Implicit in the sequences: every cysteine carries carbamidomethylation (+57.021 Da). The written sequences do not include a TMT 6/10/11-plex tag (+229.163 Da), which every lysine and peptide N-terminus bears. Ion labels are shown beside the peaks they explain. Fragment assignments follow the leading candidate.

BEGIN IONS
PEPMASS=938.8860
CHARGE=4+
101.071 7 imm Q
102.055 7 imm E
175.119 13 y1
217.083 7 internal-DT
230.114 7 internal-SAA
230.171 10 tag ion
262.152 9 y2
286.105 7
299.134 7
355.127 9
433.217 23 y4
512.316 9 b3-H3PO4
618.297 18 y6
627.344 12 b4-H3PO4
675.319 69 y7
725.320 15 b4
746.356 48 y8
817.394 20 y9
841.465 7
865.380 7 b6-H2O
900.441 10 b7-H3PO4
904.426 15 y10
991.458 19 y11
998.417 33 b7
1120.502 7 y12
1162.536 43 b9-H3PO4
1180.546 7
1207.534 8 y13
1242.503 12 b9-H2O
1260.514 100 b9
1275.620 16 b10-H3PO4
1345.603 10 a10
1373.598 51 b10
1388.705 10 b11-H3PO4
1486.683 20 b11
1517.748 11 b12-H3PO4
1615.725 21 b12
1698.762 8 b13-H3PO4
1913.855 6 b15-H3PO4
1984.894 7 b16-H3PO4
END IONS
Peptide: RGS(ph)DASDFDLLET(ph)QSACSDTSESSAAGGQGNSR (possible); or RGS(ph)DASDFDLLETQS(ph)ACSDTSESSAAGGQGNSR (possible); or RGS(ph)DASDFDLLETQSACS(ph)DTSESSAAGGQGNSR (unlikely)
Neutral mass: 3751.515 Da

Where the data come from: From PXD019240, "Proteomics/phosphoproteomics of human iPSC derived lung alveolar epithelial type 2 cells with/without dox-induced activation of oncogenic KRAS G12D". Sample organism: Homo sapiens. The sample: strain: iPSC line with NKX2-1 GFP and SFTPC tdTomato reporters; material: iPSC-derived alveolar epithelial type 2 cells; genotype: doxycycline-inducible KRAS G12D in AAVS1; extract: phosphopeptide enrichment; tmt mix: doxycycline vs vehicle. Digestion: trypsin. Source instrument: Q Exactive HF-X. Note that fragments of known charge are reported as if singly charged.